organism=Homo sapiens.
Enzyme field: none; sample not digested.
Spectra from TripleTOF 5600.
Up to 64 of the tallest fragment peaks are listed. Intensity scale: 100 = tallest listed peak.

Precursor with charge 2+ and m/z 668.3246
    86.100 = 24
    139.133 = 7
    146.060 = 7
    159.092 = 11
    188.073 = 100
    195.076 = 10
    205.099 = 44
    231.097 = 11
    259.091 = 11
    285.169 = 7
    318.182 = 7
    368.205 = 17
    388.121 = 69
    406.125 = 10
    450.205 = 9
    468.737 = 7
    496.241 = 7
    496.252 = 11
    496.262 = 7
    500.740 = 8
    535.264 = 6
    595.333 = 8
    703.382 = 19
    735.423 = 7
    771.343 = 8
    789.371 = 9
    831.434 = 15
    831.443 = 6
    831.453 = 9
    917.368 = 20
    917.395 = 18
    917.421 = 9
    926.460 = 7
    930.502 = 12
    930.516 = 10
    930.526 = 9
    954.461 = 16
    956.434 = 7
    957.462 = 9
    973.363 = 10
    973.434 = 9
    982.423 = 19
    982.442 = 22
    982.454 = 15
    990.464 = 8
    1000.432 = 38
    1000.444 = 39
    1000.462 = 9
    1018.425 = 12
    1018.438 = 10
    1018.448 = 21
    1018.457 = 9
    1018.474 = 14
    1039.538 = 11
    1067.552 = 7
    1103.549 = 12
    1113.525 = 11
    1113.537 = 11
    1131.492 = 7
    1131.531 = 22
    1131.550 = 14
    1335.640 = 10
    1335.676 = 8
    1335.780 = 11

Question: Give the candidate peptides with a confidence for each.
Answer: EEM(+15.99)VQRQTIW (99%)

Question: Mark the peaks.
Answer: 205.099 (y1), 318.182 (y2), 703.382 (y5), 831.443 (y6), 930.516 (y7), 259.091 (b2), 406.125 (b3), 789.371 (b6), 917.421 (b7), 1018.457 (b8), 1131.550 (b9), 388.121 (b3-H2O), 771.343 (b6-H2O), 450.205 (b7-H2O^2), 954.461 (b8-CH4SO), 1000.444 (b8-H2O), 1067.552 (b9-CH4SO), 1113.537 (b9-H2O), 231.097 (a2), 990.464 (a8), 1103.549 (a9), 1335.640 (prec), 159.092 (Imm-W)

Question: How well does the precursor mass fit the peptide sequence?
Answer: Theoretical m/z 668.3217; mass error +4.3 ppm.

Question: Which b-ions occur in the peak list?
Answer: b2, b3, b6, b7, b8 and b9.

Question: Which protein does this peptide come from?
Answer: Protein MMS22-like (MMS22L, Q6ZRQ5), residues 612 to 621.

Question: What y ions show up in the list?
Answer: y1, y2, y5, y6 and y7.